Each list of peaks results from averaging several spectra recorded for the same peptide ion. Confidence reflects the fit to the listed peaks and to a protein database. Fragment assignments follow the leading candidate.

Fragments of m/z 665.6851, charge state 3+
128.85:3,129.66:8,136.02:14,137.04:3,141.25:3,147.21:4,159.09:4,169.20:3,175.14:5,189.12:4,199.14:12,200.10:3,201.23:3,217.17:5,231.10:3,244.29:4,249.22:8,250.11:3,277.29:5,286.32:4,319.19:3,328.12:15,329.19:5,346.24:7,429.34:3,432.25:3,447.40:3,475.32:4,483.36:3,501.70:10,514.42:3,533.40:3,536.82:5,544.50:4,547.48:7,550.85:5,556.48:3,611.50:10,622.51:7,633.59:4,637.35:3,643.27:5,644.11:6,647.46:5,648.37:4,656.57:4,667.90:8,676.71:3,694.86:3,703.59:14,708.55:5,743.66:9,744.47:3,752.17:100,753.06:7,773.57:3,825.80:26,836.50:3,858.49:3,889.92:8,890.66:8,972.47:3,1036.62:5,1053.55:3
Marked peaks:
175.14 y1
514.42 y5
611.50 y6
708.55 y7
483.36 y9++
547.48 y10++
667.90 y12++
703.59 y13++
752.17 y14++
501.70 y14+++
825.80 y15++
217.17 b2
346.24 b3
199.14 b2-H2O
328.12 b3-H2O
189.12 a2
Peptide call: DTEFPALQQTRPPKPGGR
Confidence: almost certain, 99%
Elemental formula: C87H139N27O27
Calculated mass: 1994.0334 Da
Intensity explained: 52%
Cleavages seen: 11 of 17
Residues the ladder does not order: D1-T2, L7-Q8, T10-R11, K14-G17

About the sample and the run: The sample originates from Zea mays. For these spectra the fragmentation method was HCD. Fragment tolerance: 0.5 m/z.